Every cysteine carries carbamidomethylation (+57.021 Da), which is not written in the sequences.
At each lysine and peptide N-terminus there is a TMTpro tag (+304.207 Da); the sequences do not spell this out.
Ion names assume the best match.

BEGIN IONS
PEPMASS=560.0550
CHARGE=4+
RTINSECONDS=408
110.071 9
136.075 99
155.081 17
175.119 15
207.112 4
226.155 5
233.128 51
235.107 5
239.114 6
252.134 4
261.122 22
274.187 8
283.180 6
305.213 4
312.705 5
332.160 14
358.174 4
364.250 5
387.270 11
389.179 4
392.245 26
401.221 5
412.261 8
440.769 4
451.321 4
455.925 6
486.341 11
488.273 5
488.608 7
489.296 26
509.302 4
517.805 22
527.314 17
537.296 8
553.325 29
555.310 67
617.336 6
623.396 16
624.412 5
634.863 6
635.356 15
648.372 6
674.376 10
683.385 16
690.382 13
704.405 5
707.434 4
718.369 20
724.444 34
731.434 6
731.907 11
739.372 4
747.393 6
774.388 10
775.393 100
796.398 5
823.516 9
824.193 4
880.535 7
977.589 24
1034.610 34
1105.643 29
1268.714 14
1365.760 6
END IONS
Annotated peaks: {"175.119": "y1 +R", "274.187": "y2 +V", "387.270": "y3 +I", "486.341": "y4 +V", "623.396": "y5 +H", "724.444": "y6 +T", "823.516": "y7 +V", "412.261": "y7++", "880.535": "y8 +G", "440.769": "y8++", "977.589": "y9 +P", "489.296": "y9++", "1034.610": "y10 +G", "517.805": "y10++", "1105.643": "y11 +A", "553.325": "y11++", "1268.714": "y12 +Y", "634.863": "y12++", "1365.760": "y13 +P", "683.385": "y13++", "455.925": "y13+++", "731.907": "y14++ +P", "488.273": "y14+++", "392.245": "b1 +S", "555.310": "b2 +Y", "718.369": "b3 +Y", "775.393": "b4 +G", "674.376": "y13-H2O++", "537.296": "b2-H2O", "364.250": "a1", "527.314": "a2", "690.382": "a3", "747.393": "a4", "155.081": "internal GP", "207.112": "internal YA-CO", "233.128": "internal PY-CO", "235.107": "internal YA", "239.114": "internal TH", "252.134": "internal GPP", "261.122": "internal PY", "332.160": "internal PYA", "358.174": "internal PPY", "389.179": "internal PYAG", "110.071": "imm H", "136.075": "imm Y", "305.213": "cleaved tag", "488.608": "y14+++ isotope"}
Leading candidate: SYYGPPYAGPGVTHVIVR (confidence 99%)
Modifications: only the fixed ones; Formula: C99[13C]7H158N24[15N]2O27; Source protein: Pleckstrin homology domain-containing family B member 1 (PLEKHB1, Q9UF11); Location: 191-208

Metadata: The sample derives from Homo sapiens. Conditions of this sample: run type: fraction series; material: spinal cord tissue; extract: high-pH reversed-phase peptide fraction; fraction: 05. Proteolysis: trypsin. Spectra from Orbitrap Astral, fragmentation method HCD.